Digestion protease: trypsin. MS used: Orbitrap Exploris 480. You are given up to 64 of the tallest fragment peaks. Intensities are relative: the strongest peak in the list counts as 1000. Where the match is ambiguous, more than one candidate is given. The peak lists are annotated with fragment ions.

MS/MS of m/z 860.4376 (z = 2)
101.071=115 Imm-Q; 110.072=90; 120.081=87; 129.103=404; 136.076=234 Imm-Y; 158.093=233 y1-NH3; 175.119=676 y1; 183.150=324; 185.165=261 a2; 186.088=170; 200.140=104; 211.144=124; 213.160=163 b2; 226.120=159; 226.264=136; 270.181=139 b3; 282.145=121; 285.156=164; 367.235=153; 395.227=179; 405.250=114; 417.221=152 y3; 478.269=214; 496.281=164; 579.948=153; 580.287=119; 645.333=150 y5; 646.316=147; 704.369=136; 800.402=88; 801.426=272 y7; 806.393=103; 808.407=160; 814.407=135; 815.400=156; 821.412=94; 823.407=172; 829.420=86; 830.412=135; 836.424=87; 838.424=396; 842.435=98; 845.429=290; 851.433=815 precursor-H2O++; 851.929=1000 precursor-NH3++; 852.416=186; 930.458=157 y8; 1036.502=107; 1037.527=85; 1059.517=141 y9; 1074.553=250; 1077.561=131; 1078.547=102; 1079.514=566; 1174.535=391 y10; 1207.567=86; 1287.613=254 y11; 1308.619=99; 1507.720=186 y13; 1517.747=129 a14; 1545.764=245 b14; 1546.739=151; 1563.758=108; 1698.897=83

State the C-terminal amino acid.
The residue is arginine (R).

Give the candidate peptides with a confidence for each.
IVGYLDEEGVLDQNR [0.90]

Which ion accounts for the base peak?
m/z 851.929 represents precursor-NH3++, namely the whole peptide after loss of ammonia.

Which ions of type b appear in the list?
b2, b3 and b14.

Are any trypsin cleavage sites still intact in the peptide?
None.

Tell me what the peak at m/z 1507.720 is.
The ion y13 gives the peak at m/z 1507.720; it corresponds to the last 13 residues (GYLDEEGVLDQNR), charge 1+.